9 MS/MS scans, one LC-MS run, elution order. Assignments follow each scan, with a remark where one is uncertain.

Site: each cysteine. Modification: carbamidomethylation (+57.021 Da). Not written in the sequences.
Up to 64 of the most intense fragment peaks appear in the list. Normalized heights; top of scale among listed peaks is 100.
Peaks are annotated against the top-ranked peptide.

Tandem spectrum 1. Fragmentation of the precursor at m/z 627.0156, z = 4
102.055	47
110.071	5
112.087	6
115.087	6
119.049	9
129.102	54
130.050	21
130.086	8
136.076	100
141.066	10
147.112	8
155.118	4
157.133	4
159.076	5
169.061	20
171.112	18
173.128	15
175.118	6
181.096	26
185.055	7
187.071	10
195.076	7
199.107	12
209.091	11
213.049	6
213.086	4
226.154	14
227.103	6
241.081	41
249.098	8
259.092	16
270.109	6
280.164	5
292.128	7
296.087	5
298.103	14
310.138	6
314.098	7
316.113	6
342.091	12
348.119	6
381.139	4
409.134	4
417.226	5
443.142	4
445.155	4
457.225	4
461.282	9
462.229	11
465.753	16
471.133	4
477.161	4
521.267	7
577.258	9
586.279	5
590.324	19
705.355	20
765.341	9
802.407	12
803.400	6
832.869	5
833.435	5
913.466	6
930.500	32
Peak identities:
ion	m/z
a1	102.055
R-NH3 immonium	112.087
y1-H2O	129.102
y1-NH3	130.086
Y immonium	136.076
y1	147.112
a2	159.076
b2-H2O	169.061
internal PT-CO	171.112
internal PT-H2O	181.096
b2	187.071
internal PT	199.107
internal EP-H2O	209.091
internal PK	226.154
internal EP	227.103
internal EE-H2O	241.081
internal EE	259.092
b3-H2O	298.103
b3	316.113
y7 2+	417.226
b4	445.155
y4	461.282
y8 2+	465.753
y9-H2O 2+	521.267
y10-NH3 2+	586.279
y5	590.324
y6	705.355
y14-H3PO4 2+	832.869
y8-NH3	913.466
y8	930.500
Call: EGEEPTVYS(ph)DEEEPKDESARK at M+1 (likely, 80%); alternatively EGEEPTVY(ph)SDEEEPKDESARK at M+1 (long shot, 10%); alternatively EGEEPT(ph)VYSDEEEPKDESARK at M+1 (long shot, 5%)
Measured neutral mass: 2504.033 Da (M+1 peak)

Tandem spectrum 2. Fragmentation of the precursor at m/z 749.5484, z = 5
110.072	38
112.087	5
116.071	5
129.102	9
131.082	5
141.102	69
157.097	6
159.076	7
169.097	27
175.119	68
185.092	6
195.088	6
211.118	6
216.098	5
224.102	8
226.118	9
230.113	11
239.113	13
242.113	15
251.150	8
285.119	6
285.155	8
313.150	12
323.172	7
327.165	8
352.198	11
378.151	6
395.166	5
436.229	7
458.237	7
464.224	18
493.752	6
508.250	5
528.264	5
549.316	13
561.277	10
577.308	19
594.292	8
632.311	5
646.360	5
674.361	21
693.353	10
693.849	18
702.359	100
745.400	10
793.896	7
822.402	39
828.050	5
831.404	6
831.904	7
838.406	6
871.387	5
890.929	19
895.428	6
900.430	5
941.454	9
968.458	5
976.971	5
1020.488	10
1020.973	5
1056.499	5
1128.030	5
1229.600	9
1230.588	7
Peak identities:
ion	m/z
H immonium	110.072
R-NH3 immonium	112.087
internal AS-CO	131.082
a2	141.102
internal PS-CO	157.097
internal AS	159.076
b2	169.097
y1	175.119
internal PS	185.092
internal HG	195.088
internal TH-CO	211.118
internal SGA	216.098
internal PSG-H2O	224.102
internal PQ	226.118
internal QT	230.113
internal TH	239.113
internal PSG	242.113
internal HL	251.150
internal PSGA	313.150
internal PPQ	323.172
internal PQT	327.165
internal THL	352.198
y13 3+	436.229
internal PQTH	464.224
b10 2+	493.752
internal PPQTH	561.277
internal PQTHL	577.308
b6	632.311
internal PPQTHL	674.361
y14-H2O 2+	693.353
y14-NH3 2+	693.849
y14 2+	702.359
b7	745.400
b18-H2O 2+	793.896
y18-H3PO4 2+	822.402
y8	838.406
y18 2+	871.387
y19-H3PO4 2+	890.929
y9	895.428
y20-H3PO4 2+	941.454
y21-H3PO4 2+	976.971
b23-H2O 2+	1020.488
b23-NH3 2+	1020.973
y25-H3PO4 2+	1128.030
Call: APPQTHLPSGASSGTGSASATHGGGS(ph)PPGTRGPGASVHDR at M+2 (very likely, 90%)
Elemental formula: C150H238N53O58P; Measured neutral mass: 3742.706 Da (M+2 peak)

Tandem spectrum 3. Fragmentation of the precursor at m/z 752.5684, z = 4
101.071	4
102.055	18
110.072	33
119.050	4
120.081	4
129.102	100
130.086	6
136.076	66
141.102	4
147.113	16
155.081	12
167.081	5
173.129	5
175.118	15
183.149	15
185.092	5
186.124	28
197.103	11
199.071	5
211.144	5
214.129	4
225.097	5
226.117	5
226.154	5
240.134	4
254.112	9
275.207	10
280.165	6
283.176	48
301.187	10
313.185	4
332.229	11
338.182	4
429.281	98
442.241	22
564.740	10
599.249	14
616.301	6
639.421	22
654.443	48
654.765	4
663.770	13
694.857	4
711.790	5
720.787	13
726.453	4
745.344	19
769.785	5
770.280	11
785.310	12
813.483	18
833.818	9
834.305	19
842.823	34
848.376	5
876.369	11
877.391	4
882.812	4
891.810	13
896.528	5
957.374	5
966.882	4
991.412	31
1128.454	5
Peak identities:
ion	m/z
E immonium	102.055
H immonium	110.072
y1-H2O	129.102
y1-NH3	130.086
Y immonium	136.076
y1	147.113
internal PG	155.081
internal SP-H2O	167.081
internal PL-CO	183.149
internal SP	185.092
internal GK	186.124
b2-NH3	197.103
internal PL	211.144
b2	214.129
y2	275.207
internal PGK	283.176
y3	332.229
y4	429.281
b4	442.241
b10 2+	564.740
b11-H3PO4 2+	599.249
b6	616.301
y6	639.421
b12-H3PO4 2+	663.770
b13-H3PO4 2+	720.787
y7	726.453
b7	745.344
b13 2+	769.785
b13 2+ isotope	770.280
b14-H3PO4 2+	785.310
y8	813.483
b14 2+	834.305
b15-H3PO4 2+	842.823
b15-H2O 2+	882.812
b15 2+	891.810
b9	991.412
Call: GRLDSSEMDHS(ph)ENEDYTM(ox)SSPLPGKK at M+1 (near certain, 99%)
Elemental formula: C119H189N34O51PS2; Measured neutral mass: 3006.244 Da (M+1 peak)

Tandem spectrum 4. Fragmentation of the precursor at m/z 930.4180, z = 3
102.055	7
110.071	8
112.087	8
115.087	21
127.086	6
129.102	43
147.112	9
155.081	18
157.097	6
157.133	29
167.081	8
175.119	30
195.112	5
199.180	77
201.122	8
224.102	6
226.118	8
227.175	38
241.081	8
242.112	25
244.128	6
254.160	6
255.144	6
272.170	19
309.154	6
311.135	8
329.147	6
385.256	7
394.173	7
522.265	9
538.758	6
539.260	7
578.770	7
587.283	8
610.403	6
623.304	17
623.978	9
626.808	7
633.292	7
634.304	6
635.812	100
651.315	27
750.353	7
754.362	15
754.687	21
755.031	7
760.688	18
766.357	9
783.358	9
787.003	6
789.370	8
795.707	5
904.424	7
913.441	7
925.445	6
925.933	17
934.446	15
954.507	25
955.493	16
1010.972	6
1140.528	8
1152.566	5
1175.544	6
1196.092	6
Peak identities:
ion	m/z
E immonium	102.055
R-NH3 immonium	112.087
internal PG-CO	127.086
internal PG	155.081
y1	175.119
internal PP	195.112
a2	199.180
internal PGS-H2O	224.102
b2	227.175
internal PGS	242.112
y2-H2O	254.160
y2-NH3	255.144
y2	272.170
internal PGSS	329.147
b3	394.173
y4	522.265
y9 2+	538.758
y9 2+ isotope	539.260
y10-NH3 2+	578.770
y10 2+	587.283
y11-H2O 2+	626.808
y5-H2O	633.292
y11 2+	635.812
y5	651.315
y7-H2O	904.424
y17-H3PO4 2+	934.446
Call: IIS(ph)PGSSTPSSTRS(ph)PPPGRDESYPR at M+1 (toss-up, 60%); alternatively IIS(ph)PGSSTPS(ph)STRSPPPGRDESYPR at M+1 (long shot, 5%); alternatively IIS(ph)PGSSTPSS(ph)TRSPPPGRDESYPR at M+1 (long shot, 5%)
Measured neutral mass: 2788.232 Da (M+1 peak)

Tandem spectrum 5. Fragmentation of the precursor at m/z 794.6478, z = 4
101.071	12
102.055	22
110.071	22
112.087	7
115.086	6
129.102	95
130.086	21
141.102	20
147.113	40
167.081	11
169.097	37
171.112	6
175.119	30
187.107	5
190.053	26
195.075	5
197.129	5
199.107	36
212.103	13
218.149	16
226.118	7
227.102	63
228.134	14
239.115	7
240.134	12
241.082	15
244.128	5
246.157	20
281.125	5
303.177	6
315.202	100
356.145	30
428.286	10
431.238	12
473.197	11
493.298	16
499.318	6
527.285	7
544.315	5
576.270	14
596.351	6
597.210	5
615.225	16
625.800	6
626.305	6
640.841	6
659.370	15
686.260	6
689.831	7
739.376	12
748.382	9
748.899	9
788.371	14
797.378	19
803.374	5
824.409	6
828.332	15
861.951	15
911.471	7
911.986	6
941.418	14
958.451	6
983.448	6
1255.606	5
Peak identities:
ion	m/z
Q immonium	101.071
E immonium	102.055
H immonium	110.071
R-NH3 immonium	112.087
y1-H2O	129.102
y1-NH3	130.086
y1	147.113
y2	218.149
internal GVA	228.134
y3	315.202
internal PEE	356.145
y4	428.286
b4	493.298
y5	499.318
b10-H3PO4 2+	527.285
b10 2+	576.270
internal PEESGD	615.225
b11 2+	625.800
b11 2+ isotope	626.305
b12-H3PO4 2+	640.841
b6-H3PO4	659.370
b12 2+	689.831
b15-H3PO4 2+	748.382
b15-H2O 2+	788.371
b15 2+	797.378
b18-H3PO4 2+	861.951
b8	983.448
y13	1255.606
Call: KRHAPS(ph)PEPAVQGTGVAGVPEESGDAAAIPAK at M+1 (very likely, 90%)
Elemental formula: C133H217N40O48P; Measured neutral mass: 3174.562 Da (M+1 peak)

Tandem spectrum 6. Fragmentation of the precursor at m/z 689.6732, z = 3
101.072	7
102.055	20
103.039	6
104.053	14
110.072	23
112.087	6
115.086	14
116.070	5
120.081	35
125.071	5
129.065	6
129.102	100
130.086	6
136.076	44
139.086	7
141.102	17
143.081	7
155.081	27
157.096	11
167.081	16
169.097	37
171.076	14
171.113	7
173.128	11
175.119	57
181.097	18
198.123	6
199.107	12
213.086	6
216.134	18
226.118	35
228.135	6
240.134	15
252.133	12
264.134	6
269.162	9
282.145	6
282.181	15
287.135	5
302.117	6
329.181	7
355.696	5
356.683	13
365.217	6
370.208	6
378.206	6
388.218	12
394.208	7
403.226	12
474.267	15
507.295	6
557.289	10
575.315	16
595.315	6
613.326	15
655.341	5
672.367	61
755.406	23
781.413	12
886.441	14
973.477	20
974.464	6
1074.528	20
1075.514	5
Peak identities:
ion	m/z
E immonium	102.055
M immonium	104.053
R-NH3 immonium	112.087
y1	175.119
b2-H2O	198.123
b2-NH3	199.107
b2	216.134
internal PGA	226.118
internal APA	240.134
b3-H2O	269.162
internal PAL	282.181
y2-NH3	287.135
b8 2+	355.696
b4-H2O	370.208
y7-H3PO4 2+	378.206
b4	388.218
internal PGAPA	394.208
y3	403.226
y4	474.267
internal PGAPAL	507.295
y5	575.315
b7-H2O	595.315
b7	613.326
y6-NH3	655.341
y6	672.367
y7-H3PO4	755.406
b9	781.413
y8-H3PO4	886.441
y9-H3PO4	973.477
y10-H3PO4	1074.528
Call: SKATPGAPALTSMT(ph)PTAVER at M+1 (near certain, 98%)
Elemental formula: C84H145N24O32PS; Measured neutral mass: 2065.998 Da (M+1 peak)

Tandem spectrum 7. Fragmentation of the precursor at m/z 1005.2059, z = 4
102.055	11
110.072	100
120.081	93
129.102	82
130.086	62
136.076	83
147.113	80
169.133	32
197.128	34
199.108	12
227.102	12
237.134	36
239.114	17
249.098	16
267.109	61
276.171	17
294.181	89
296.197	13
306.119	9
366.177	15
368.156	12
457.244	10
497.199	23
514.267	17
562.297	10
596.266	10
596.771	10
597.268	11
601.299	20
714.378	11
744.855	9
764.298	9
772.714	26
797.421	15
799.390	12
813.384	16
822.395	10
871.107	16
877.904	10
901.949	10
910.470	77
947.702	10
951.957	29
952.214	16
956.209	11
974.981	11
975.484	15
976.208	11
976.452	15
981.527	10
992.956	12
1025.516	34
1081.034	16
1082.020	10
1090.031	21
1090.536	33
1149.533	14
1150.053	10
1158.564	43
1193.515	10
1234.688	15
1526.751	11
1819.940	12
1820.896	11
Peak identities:
ion	m/z
E immonium	102.055
H immonium	110.072
F immonium	120.081
y1-H2O	129.102
y1-NH3	130.086
Y immonium	136.076
y1	147.113
internal PV-CO	169.133
internal PV	197.128
internal EP-CO	199.108
internal EP	227.102
internal VH	237.134
internal HE-CO	239.114
internal HE-H2O	249.098
internal HE	267.109
y2-H2O	276.171
y2	294.181
internal PVV	296.197
internal VHE	366.177
internal HET	368.156
y3	457.244
internal HETE	497.199
y4	514.267
internal PVVHE	562.297
y5	601.299
y6	714.378
y21 3+	772.714
y15 2+	797.421
y24 3+	871.107
y17-NH3 2+	901.949
y17 2+	910.470
y18 2+	974.981
y18 2+ isotope	975.484
y9	981.527
y19 2+	1025.516
y20-H2O 2+	1081.034
y20 2+	1090.031
y20 2+ isotope	1090.536
y21-NH3 2+	1150.053
y21 2+	1158.564
y11	1234.688
y17	1819.940
Call: QDSNRS(ph)EKEAT(ph)PVVHETEPESGSQPRPAVLSGYFK at M+1 (long shot, 35%); alternatively QDS(ph)NRSEKEAT(ph)PVVHETEPESGSQPRPAVLSGYFK at M+1 (long shot, 30%); alternatively QDS(ph)NRS(ph)EKEATPVVHETEPESGSQPRPAVLSGYFK at M+1 (long shot, 15%); alternatively QDS(ph)N(deam)RS(ph)EKEATPVVHETEPESGSQPRPAVLSGYFK (long shot, 5%)
Measured neutral mass: 4016.794 Da (M+1 peak)

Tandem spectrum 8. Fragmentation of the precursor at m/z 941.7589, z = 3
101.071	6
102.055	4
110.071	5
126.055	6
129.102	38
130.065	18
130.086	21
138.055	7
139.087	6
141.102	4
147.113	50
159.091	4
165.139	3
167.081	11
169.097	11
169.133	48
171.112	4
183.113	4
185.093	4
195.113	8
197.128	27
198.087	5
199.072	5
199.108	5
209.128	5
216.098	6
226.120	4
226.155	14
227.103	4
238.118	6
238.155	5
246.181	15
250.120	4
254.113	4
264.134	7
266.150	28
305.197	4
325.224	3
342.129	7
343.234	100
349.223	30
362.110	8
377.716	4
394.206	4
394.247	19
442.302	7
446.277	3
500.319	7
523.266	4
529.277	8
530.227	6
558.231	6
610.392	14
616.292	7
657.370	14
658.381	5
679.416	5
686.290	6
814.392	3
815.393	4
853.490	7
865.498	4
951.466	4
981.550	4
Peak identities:
ion	m/z
Q immonium	101.071
y1-H2O	129.102
y1-NH3	130.086
internal PA-CO	141.102
y1	147.113
W immonium	159.091
internal PS-H2O	167.081
internal PA	169.097
internal PV-CO	169.133
internal AV	171.112
internal PS	185.093
internal PP	195.113
internal PV	197.128
internal QS-H2O	198.087
b2-NH3	209.128
internal QS	216.098
b2	226.155
y2	246.181
internal PPA	266.150
b3-H2O	305.197
y3-H2O	325.224
y3	343.234
internal PPS(ph)	362.110
b8-H3PO4 2+	377.716
b4	394.247
y4	442.302
internal PPS(ph)PV	558.231
y6	610.392
b7-H3PO4	657.370
y7-H3PO4	679.416
internal PPS(ph)PVQ	686.290
b9-H3PO4	853.490
y8-H3PO4	865.498
b9	951.466
b10-H3PO4	981.550
Call: KPPAPPS(ph)PVQSQS(ph)PSTNWS(ph)PAVPVK (likely, 70%); alternatively KPPAPPS(ph)PVQSQSPS(ph)TNWS(ph)PAVPVK (long shot, 10%); alternatively KPPAPPS(ph)PVQS(ph)QSPSTNWS(ph)PAVPVK (long shot, 10%); alternatively KPPAPPS(ph)PVQSQSPST(ph)NWS(ph)PAVPVK (long shot, 5%)
Measured neutral mass: 2822.255 Da

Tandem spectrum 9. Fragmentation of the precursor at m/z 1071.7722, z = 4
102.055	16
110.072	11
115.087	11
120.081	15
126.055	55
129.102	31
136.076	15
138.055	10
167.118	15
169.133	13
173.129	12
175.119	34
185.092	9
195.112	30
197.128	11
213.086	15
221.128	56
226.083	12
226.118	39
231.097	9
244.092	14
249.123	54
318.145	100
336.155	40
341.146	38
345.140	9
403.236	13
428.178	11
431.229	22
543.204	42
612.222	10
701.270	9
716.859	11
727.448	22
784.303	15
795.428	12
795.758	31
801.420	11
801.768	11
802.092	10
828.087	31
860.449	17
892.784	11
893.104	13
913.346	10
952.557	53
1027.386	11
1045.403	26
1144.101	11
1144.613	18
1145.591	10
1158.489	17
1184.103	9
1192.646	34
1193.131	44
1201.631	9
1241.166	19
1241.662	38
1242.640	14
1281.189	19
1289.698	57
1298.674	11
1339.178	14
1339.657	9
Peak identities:
ion	m/z
E immonium	102.055
F immonium	120.081
internal PP-CO	167.118
internal PV-CO	169.133
y1	175.119
internal SP	185.092
internal PP	195.112
internal PV	197.128
internal TE-H2O	213.086
a2	221.128
internal PQ	226.118
internal TE	231.097
internal QD	244.092
b2	249.123
b3-H2O	318.145
b3	336.155
internal PQD	341.146
internal TEN	345.140
internal PQDS	428.178
b4-H2O	431.229
internal PQDSD	543.204
y7	727.448
y22 3+	828.087
y24 3+	892.784
y9	952.557
y21-H3PO4 2+	1144.101
y21-H2O 2+	1184.103
y22-H3PO4 2+	1192.646
y23-H3PO4 2+	1241.166
y23-H3PO4 2+ isotope	1241.662
y24-H3PO4 2+	1289.698
Call: TFSIPQDSDSATENIPPPPVS(ph)NLEVNQERSPQPAAVLTR at M+2 (toss-up, 40%); alternatively TFSIPQDSDSATENIPPPPVSNLEVNQERS(ph)PQPAAVLTR at M+2 (long shot, 20%)
Measured neutral mass: 4283.060 Da (M+2 peak)

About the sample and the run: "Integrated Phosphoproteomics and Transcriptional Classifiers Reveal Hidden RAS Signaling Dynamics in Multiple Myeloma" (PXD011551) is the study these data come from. Sampled organism(s): Homo sapiens. Phosphoproteomics of human multiple myeloma cell lines to study RAS-related signaling. Here two lines, MM.1S and AMO-1, are profiled in three biological replicates each, label-free. Sample details: health: multiple myeloma; strain: MM.1S; extract: phosphopeptide enrichment (Fe3+-IMAC). Proteins were proteolysed with trypsin. Fragmentation was carried out by HCD, with Q Exactive Plus as the instrument.